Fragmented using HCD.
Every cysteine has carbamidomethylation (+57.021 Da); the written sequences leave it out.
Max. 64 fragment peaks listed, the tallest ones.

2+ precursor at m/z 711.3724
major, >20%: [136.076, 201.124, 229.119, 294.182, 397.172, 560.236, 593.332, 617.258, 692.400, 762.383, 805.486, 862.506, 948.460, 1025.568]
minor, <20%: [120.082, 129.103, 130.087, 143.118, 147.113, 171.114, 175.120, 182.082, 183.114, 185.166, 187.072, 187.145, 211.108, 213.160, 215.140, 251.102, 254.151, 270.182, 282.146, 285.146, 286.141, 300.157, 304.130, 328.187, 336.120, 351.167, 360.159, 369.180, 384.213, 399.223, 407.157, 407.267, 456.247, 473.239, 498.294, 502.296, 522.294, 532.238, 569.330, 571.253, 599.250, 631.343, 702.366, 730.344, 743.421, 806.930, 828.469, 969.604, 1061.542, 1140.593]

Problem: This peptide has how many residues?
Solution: Length: 13 residues.

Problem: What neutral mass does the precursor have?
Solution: Neutral mass: 1420.730 Da; formula: (m/z − 1.00728) × 2.

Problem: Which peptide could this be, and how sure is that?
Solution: [Gln->pyro-Glu]-QVADYGIVADLFK [99%]

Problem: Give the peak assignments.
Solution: 120.082 (Imm-F), 129.103 (y1-H2O), 130.087 (y1-NH3), 136.076 (Imm-Y), 143.118 (internal VA-CO), 147.113 (y1), 171.114 (internal VA), 183.114 (a2), 185.166 (internal IV-CO), 187.072 (internal AD), 201.124 (internal DL-CO), 211.108 (b2), 213.160 (internal IV), 229.119 (internal DL), 254.151 (a3), 270.182 (internal GIV), 282.146 (b3), 286.141 (internal VAD), 294.182 (y2), 300.157 (internal ADL), 336.120 (internal DYG), 369.180 (a4), 397.172 (b4), 399.223 (internal IVAD), 407.157 (internal ADYG), 407.267 (y3), 522.294 (y4), 532.238 (a5), 560.236 (b5), 593.332 (y5), 599.250 (b6-H2O), 617.258 (b6), 692.400 (y6), 702.366 (precursor-H2O++), 730.344 (b7), 805.486 (y7), 862.506 (y8), 1025.568 (y9), 1140.593 (y10)

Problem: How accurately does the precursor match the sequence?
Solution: Referenced to the computed m/z of 711.3692, the error is +4.5 ppm.